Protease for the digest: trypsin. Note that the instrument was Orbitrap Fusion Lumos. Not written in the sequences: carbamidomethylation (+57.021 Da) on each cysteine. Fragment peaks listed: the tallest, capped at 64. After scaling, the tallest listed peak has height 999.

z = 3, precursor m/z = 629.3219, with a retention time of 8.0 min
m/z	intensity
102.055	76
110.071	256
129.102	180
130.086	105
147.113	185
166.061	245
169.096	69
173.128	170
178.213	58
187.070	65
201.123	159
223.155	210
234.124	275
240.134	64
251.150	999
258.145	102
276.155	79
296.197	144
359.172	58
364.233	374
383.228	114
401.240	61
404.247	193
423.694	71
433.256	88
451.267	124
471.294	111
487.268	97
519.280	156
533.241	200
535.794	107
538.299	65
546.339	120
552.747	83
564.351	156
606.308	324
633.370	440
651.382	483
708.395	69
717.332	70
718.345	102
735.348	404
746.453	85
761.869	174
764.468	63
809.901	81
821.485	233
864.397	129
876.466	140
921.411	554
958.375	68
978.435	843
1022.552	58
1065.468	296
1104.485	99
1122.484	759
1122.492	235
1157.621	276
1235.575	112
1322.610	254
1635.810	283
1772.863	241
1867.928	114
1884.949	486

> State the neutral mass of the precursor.
Neutral mass = 3 × (m/z − 1.00728) = 1884.944 Da.

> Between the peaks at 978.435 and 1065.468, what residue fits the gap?
Here the gap is 87.033, a match for serine (S) with its residue mass of 87.032.

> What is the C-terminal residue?
K, lysine.

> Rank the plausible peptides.
LHLSLSLGSGGEESDKEK
Assignment confidence: 0.99
Next best: none

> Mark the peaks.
{"imm(E)": 102.055, "imm(H)": 110.071, "y1-H2O+": 129.102, "y1-NH3+": 130.086, "y1+": 147.113, "int. LS-CO": 173.128, "int. GE": 187.070, "int. LS": 201.123, "a2+": 223.155, "b2+": 251.150, "y2-H2O+": 258.145, "y2+": 276.155, "y6-H2O++": 359.172, "b3+": 364.233, "int. LSLS": 401.240, "y3+": 404.247, "y7-H2O++": 423.694, "b4-H2O+": 433.256, "b4+": 451.267, "y4+": 519.280, "y10++": 533.241, "b5-H2O+": 546.339, "y11-H2O++": 552.747, "b5+": 564.351, "y5+": 606.308, "b6-H2O+": 633.370, "b6+": 651.382, "y6-H2O+": 717.332, "y14++": 718.345, "y6+": 735.348, "b7-H2O+": 746.453, "y15++": 761.869, "b7+": 764.468, "y16-NH3++": 809.901, "b8+": 821.485, "y7+": 864.397, "y8+": 921.411, "y9+": 978.435, "b11+": 1022.552, "y10+": 1065.468, "y11-H2O+": 1104.485, "y11+": 1122.492, "y12+": 1235.575, "y13+": 1322.610, "y16+": 1635.810, "y17+": 1772.863}

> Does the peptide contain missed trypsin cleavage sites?
n = 1; after K16.